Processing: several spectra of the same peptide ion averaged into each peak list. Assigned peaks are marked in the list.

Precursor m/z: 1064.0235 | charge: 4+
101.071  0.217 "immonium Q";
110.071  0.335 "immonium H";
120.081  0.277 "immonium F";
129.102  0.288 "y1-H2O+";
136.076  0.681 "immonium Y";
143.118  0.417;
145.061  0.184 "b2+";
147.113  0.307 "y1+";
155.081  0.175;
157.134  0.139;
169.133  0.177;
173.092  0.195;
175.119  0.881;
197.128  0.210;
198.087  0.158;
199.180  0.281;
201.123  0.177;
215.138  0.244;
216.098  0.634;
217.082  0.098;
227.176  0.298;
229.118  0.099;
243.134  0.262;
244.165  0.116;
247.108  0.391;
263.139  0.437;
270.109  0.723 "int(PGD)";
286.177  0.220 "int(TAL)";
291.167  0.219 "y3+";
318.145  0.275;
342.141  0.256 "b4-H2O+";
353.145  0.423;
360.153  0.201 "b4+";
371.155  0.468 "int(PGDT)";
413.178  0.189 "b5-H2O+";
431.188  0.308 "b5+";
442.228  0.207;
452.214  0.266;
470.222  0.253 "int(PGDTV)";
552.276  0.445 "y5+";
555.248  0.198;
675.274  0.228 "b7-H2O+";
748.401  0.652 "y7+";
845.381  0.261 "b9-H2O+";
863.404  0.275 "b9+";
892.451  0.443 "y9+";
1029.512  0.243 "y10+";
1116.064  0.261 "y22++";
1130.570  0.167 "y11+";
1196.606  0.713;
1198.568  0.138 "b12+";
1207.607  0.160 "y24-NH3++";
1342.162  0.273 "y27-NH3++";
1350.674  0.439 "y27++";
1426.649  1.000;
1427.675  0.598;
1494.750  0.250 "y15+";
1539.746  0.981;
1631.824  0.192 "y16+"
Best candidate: SGSQAN[Deamidated]FAVYTALLEPGDTVLGMNLAHGGHLTHGSPVNFSGK - probable
Formula: C187H286N52O60S
Matched intensity: 49%
Bonds covered: 16 of 41
Source protein: Serine hydroxymethyltransferase (glyA, P0A825)
Residues the ladder does not order: S1-G2, S3-Q4, N6-V9, Y10-A12, L13-E15, P16-V20, L21-A26, G28-L31, G34-S35, P36-V37, N38-F39, S40-G41

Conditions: The sample derives from Escherichia coli. Fragmentation by HCD.